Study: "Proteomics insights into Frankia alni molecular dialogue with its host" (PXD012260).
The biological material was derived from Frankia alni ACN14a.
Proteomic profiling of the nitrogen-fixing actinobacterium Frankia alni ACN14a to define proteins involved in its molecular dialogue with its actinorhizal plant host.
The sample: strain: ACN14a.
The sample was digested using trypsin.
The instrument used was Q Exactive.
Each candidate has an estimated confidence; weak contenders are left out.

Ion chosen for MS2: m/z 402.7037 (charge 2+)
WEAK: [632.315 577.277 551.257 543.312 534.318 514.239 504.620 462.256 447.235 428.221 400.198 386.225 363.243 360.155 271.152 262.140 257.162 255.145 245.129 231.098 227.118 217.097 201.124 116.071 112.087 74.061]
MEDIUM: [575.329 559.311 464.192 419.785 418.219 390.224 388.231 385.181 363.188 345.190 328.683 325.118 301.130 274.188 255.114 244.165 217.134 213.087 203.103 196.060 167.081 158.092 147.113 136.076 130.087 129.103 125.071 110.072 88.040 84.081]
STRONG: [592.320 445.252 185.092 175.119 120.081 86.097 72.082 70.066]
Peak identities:
175.119 → y1
274.188 → y2
388.231 → y3
445.252 → y4
592.320 → y5
345.190 → y6^2
213.087 → b2
360.155 → b3
158.092 → y1-NH3
257.162 → y2-NH3
428.221 → y4-NH3
88.040 → a1
185.092 → a2
217.134 → int. PF-CO
245.129 → int. PF
70.066 → imm P
72.082 → imm V
112.087 → imm R-NH3
120.081 → imm F
Best candidate: DPFGNVR [0.99]
PTMs: none
Molecular formula: C35H53N11O11
Intensity explained: 64%
Protein: Lipid/polyisoprenoid-binding YceI-like domain-containing protein (FRAAL1996, Q0RP88)
Position in protein: 135-141
Residues whose order the peaks leave open: none